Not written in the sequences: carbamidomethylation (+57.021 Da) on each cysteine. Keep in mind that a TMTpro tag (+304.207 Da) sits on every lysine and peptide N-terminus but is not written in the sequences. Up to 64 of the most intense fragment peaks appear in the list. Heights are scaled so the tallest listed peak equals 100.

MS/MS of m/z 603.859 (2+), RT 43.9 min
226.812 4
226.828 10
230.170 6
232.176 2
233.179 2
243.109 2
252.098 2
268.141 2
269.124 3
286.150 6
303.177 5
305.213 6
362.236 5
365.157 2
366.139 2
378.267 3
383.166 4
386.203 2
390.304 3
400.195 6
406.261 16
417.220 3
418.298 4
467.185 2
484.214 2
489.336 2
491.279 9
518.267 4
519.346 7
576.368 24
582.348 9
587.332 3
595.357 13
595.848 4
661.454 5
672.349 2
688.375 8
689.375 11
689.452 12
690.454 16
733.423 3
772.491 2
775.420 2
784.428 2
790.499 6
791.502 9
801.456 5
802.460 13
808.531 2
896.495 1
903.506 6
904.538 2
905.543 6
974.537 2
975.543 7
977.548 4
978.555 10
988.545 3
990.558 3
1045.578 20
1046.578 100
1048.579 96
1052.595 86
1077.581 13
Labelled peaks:
| m/z | ion |
|---|---|
| 286.150 | y2-NH3 |
| 303.177 | y2 |
| 305.213 | intact tag |
| 378.267 | a1 |
| 400.195 | y3-NH3 |
| 406.261 | b1 |
| 417.220 | y3 |
| 518.267 | y4 |
| 519.346 | b2 |
| 576.368 | b3 |
| 661.454 | a4 |
| 688.375 | y6 |
| 689.452 | b4 |
| 772.491 | b5-H2O |
| 784.428 | y7-NH3 |
| 790.499 | b5 |
| 801.456 | y7 |
| 904.538 | b6 |
Assignment: TIGITNQR (0.99)
PTMs: only the fixed ones | Formula: C45[13C]7H92N14[15N]2O16 | Bonds covered: 6 of 7 | Species: Bdellovibrio bacteriovorus | Measured neutral mass: 1205.703 Da | Residues the ladder does not order: Q7-R8

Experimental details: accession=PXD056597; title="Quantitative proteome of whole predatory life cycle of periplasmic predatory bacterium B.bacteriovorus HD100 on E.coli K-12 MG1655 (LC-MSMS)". Source species: Bdellovibrio bacteriovorus HD100. Recorded for this sample: strain: HD100 and K-12 MG1655; material: cell pellet; genotype: wild type; medium: Ca/HEPES buffer. Protease for the digest: trypsin. Instrument used: Orbitrap Fusion Lumos.